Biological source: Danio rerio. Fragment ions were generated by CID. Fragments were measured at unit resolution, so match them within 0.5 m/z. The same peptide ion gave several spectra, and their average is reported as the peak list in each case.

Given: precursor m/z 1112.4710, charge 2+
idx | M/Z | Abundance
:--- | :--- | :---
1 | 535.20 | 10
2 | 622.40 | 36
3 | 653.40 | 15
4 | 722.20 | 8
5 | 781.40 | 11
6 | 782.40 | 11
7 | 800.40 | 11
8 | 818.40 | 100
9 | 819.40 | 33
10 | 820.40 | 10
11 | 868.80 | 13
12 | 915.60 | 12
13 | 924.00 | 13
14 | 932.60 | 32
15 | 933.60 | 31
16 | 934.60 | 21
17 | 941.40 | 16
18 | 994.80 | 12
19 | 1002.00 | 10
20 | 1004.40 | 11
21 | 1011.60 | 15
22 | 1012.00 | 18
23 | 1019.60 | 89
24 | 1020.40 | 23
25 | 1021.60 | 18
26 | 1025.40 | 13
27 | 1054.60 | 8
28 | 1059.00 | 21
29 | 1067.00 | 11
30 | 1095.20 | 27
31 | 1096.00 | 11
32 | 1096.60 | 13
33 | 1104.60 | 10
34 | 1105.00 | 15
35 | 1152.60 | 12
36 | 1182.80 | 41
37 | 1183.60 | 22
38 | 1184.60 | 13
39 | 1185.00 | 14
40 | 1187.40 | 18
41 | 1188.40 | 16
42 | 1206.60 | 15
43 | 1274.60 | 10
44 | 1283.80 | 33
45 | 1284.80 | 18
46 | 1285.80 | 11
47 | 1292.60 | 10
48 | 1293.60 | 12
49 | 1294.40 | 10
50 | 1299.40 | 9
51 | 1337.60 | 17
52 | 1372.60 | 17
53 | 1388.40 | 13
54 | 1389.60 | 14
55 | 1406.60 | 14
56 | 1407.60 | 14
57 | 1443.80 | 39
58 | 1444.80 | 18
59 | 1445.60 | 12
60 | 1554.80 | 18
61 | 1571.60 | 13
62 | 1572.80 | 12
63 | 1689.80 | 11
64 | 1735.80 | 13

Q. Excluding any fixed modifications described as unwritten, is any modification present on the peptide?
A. Yes, report carbamidomethylation on C8.

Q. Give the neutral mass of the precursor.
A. 2222.927 Da, the result of (m/z minus 1.00728) times 2.

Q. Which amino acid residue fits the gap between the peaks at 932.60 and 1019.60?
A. Subtraction gives 87.00, which matches the residue mass of serine (S) (87.03).

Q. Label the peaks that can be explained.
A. 622.40 -> y6 | 818.40 -> y8 | 932.60 -> y9 | 1019.60 -> y10 | 1182.80 -> y11 | 1283.80 -> y12 | 1443.80 -> y13 | 1011.60 -> y18^2 | 653.40 -> b6 | 781.40 -> b7 | 941.40 -> b8 | 1292.60 -> b11 | 1406.60 -> b12 | 1689.80 -> b15 | 915.60 -> y9-NH3 | 1554.80 -> y14-NH3 | 1025.40 -> b9-NH3 | 1274.60 -> b11-H2O | 1389.60 -> b12-NH3 | 819.40 -> y8+i | 1020.40 -> y10+i | 1284.80 -> y12+i | 1407.60 -> b12+i | 1444.80 -> y13+i

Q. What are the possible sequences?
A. SDTGEYQC[Carbamidomethyl]TYSNPVSSETAK
Posterior probability: 0.99

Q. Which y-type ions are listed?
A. y6, y8, y9, y10, y11, y12, y13 and y18.

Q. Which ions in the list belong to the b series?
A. b6, b7, b8, b11, b12 and b15.